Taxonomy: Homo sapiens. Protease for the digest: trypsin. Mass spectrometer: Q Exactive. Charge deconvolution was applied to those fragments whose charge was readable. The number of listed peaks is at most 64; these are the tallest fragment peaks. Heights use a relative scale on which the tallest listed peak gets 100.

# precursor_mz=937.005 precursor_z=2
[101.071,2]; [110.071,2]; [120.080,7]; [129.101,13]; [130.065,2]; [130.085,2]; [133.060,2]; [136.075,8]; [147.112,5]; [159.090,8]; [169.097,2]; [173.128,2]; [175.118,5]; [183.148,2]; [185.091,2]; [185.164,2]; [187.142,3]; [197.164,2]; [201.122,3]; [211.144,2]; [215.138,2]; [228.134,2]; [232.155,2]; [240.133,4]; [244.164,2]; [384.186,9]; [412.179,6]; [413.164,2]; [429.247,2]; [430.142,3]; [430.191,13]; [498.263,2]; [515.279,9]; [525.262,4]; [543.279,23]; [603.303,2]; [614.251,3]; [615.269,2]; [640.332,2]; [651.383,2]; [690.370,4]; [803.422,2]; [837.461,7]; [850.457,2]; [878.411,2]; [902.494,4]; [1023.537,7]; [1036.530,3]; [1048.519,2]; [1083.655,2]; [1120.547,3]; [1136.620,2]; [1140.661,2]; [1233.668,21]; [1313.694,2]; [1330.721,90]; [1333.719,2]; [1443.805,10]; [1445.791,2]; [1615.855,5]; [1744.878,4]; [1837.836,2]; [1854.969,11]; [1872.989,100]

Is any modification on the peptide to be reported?
No reportable modification.

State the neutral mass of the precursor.
Subtract 1.00728 from the m/z and multiply the result by 2: 1871.995 Da.

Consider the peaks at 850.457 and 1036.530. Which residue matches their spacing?
Taking the difference yields 186.073, in agreement with tryptophan (W), residue mass 186.079.

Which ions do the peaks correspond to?
175.118 = y1 +R, 651.383 = y5, 837.461 = y6 +W, 1023.537 = y7 +W, 1136.620 = y8 +L, 1233.668 = y9 +P, 1330.721 = y10 +P, 1443.805 = y11 +L, 1615.855 = y13 +GD, 1744.878 = y14 +E, 430.191 = b4, 543.279 = b5 +L, 640.332 = b6 +P, 850.457 = b8 +PL, 1036.530 = b9 +W, 1313.694 = y10-NH3, 240.133 = b2-H2O, 412.179 = b4-H2O, 413.164 = b4-NH3, 525.262 = b5-H2O, 603.303 = b10-NH3²⁺, 515.279 = a5, 1872.989 = precursor, 173.128 = internal VT-CO, 183.148 = internal LP-CO, 201.122 = internal VT, 211.144 = internal LP, 136.075 = Y immonium, 159.090 = W immonium

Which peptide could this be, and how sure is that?
KEGDLPPLWWYIVTR
Match probability: 0.99